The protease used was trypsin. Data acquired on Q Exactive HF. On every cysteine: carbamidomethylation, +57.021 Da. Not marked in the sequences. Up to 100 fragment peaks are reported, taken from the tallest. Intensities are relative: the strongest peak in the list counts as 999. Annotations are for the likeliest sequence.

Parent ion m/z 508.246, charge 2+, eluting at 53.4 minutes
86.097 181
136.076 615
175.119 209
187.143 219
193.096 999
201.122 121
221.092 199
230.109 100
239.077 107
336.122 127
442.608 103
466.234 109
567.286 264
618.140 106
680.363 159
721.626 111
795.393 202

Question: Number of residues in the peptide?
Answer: The peptide is 8 residues long.

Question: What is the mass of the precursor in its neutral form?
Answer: Multiplying (m/z − 1.00728) by 2 gives a neutral mass of 1014.477 Da.

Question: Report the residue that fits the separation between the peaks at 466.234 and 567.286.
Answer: Difference 101.052, in line with threonine (T) (residue mass 101.048).

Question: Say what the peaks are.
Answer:
193.096: a2
136.076: imm Y
567.286: y4
175.119: y1
795.393: y6
221.092: b2
86.097: imm L/I
680.363: y5
336.122: b3
466.234: y3

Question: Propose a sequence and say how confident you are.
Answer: GYDLTQYR
Certainty: 0.99
Not ruled out: nothing close

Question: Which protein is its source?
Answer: Amino acid ABC transporter, ATP-binding protein (SPD_0411, A0A0H2ZQG0, Streptococcus pneumoniae), residues 73 to 80.